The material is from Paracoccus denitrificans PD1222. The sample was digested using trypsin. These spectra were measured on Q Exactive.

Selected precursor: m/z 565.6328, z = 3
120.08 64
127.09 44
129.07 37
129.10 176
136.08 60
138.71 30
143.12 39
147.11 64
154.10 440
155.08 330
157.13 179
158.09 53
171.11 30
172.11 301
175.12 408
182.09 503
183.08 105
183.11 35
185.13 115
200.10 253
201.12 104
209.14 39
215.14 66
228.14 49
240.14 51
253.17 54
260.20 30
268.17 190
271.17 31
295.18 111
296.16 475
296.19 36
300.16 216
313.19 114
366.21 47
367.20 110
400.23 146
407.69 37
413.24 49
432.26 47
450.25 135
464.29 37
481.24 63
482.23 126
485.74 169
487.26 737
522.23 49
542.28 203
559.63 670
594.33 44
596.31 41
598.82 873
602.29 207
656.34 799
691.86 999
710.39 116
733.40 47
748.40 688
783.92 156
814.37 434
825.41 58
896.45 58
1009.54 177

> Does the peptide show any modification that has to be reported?
Negative.

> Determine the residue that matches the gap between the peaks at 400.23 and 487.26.
Observed difference: 87.03. Matching residue: serine (S). Residue mass: 87.03.

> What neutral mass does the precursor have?
1693.877 Da, from (m/z − 1.00728) × 3.

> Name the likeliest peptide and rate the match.
QALADLLRPDDSPGAR - 0.99

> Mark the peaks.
[(175.12, "y1+"), (400.23, "y4+"), (487.26, "y5+"), (602.29, "y6+"), (814.37, "y8+"), (407.69, "y8++"), (485.74, "y9++"), (542.28, "y10++"), (598.82, "y11++"), (656.34, "y12++"), (691.86, "y13++"), (748.40, "y14++"), (783.92, "y15++"), (200.10, "b2+"), (313.19, "b3+"), (158.09, "y1-NH3+"), (182.09, "b2-H2O+"), (183.08, "b2-NH3+"), (295.18, "b3-H2O+"), (296.16, "b3-NH3+"), (366.21, "b4-H2O+"), (367.20, "b4-NH3+"), (481.24, "b5-H2O+"), (482.23, "b5-NH3+"), (594.33, "b6-H2O+"), (432.26, "b8-H2O++"), (596.31, "b11-NH3++"), (172.11, "a2+"), (559.63, "precursor-H2O+++"), (127.09, "PG-CO internal"), (129.07, "GA internal"), (155.08, "PG internal"), (157.13, "AL-CO internal"), (185.13, "AL internal"), (300.16, "LAD internal"), (413.24, "LADL internal")]

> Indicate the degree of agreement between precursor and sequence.
Calc. m/z 565.6322, error +1.1 ppm.

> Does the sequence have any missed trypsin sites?
It has none.

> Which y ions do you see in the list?
y1, y4, y5, y6, y8, y9, y10, y11, y12, y13, y14 and y15.

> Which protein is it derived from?
Peptidoglycan-binding domain 1 protein (Pden_4743, A1BBB0), residues 105 to 120.